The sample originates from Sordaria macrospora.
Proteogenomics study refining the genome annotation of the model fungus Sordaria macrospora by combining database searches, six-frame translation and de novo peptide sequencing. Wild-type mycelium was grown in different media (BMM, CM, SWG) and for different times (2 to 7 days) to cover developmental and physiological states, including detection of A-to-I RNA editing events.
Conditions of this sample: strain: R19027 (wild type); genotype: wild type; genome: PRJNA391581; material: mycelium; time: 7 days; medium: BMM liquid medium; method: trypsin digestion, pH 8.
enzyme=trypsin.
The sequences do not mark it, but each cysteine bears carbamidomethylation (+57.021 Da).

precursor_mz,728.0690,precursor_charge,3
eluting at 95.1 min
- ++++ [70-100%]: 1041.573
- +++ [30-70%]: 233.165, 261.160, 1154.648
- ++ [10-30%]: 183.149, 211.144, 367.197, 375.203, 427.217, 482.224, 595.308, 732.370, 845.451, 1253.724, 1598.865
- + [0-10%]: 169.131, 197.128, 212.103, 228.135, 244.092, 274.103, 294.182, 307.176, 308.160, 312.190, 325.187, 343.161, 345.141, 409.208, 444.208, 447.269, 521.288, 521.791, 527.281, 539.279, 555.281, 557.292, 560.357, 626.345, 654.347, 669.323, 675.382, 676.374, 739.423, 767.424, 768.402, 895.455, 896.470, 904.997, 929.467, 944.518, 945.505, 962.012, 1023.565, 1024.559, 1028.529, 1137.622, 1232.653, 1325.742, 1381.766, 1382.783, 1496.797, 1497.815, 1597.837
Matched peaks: 367.197 y3 +GYK; 482.224 y4 +N(+0.98); 595.308 y5 +L; 732.370 y6 +H; 845.451 y7 +L; 944.518 y8 +V; 1041.573 y9 +P; 521.288 y9^2+; 1154.648 y10 +L; 1253.724 y11 +V; 1381.766 y13 +GA; 1496.797 y14 +D; 1597.837 y15 +T; 261.160 b2 +FL; 375.203 b3 +N; 929.467 b9; 1028.529 b10 +V; 1137.622 y10-NH3; 233.165 a2; 183.149 internal PI-CO; 197.128 internal PV; 211.144 internal PI; 212.103 internal NP; 228.135 internal LN; 244.092 internal DGA; 274.103 internal TDG; 294.182 internal PIT-H2O; 312.190 internal PIT; 325.187 internal LNP; 343.161 internal DGAV; 345.141 internal TDGA; 427.217 internal PITD; 447.269 internal PVLH; 560.357 internal PVLHL; 675.382 internal PVLHLN(+0.98)
Candidate: FLNPITDGAVLPVLHLN(+0.98)GYK
Estimated confidence: 99%
Modifications: deamidation on N17
Calculated monoisotopic mass: 2181.1834 Da
Precursor mass error: +0.8 ppm
Source protein: Phosphoketolase (SMACR_06396, A0A8S8ZI62)
Position in protein: 209-228
Species: Sordaria macrospora
Neutral mass: 2181.185 Da
Order not shown by the fragments: F1-L2, P4-I5, G8-A9, G18-K20